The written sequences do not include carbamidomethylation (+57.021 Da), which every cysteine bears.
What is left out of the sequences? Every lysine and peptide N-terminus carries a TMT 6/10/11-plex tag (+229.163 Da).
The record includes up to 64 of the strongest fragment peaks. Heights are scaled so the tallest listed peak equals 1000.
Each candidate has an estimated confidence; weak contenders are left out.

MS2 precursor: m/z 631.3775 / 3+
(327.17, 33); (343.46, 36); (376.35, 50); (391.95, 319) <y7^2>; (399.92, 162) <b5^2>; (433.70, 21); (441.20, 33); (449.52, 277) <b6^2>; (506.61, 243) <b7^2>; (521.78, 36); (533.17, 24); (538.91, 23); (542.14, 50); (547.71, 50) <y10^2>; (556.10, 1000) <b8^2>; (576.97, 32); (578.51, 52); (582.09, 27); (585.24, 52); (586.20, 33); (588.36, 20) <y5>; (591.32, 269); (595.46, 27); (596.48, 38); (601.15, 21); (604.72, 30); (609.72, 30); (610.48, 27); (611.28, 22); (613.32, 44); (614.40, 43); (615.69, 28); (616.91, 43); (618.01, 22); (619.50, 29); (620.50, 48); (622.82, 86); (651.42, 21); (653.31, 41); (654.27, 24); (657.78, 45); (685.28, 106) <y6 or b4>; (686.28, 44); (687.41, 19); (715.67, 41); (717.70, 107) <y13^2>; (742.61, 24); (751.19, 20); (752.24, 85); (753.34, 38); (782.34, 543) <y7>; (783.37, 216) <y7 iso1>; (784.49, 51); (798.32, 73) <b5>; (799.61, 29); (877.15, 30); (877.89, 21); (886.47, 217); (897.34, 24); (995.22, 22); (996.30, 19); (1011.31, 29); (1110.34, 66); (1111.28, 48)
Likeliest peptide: DIQVIVNVPPTIQAR
Est. probability: 0.99
Molecular formula: C82[13C]4H147N22[15N]O24 | Calculated mass: 1891.1094 Da | Intensity explained: 58% | Bond coverage: 6 of 14 | Protein match: Neural cell adhesion molecule 1 (NCAM1, P13591) | Protein's organism: Homo sapiens | Precursor neutral mass: 1891.111 Da | Order not shown by the fragments: D1-I2, Q3-I5, T11-R15

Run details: The biological material was derived from Homo sapiens. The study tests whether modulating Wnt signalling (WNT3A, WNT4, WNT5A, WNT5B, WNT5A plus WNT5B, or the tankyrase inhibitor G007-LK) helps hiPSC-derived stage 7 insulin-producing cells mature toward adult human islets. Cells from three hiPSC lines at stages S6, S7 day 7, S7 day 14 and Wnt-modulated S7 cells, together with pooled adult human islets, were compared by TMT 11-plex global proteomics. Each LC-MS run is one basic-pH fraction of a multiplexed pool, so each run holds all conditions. Experimental condition: run type: fraction series; material: hiPSC-derived pancreatic endocrine cells and adult pancreatic islets (mixed in TMT pool); extract: basic pH reversed-phase peptide fraction. The proteins were cleaved with trypsin. MS instrument: Orbitrap Fusion | fragmentation: CID. Fragment m/z values are accurate only to about 0.5.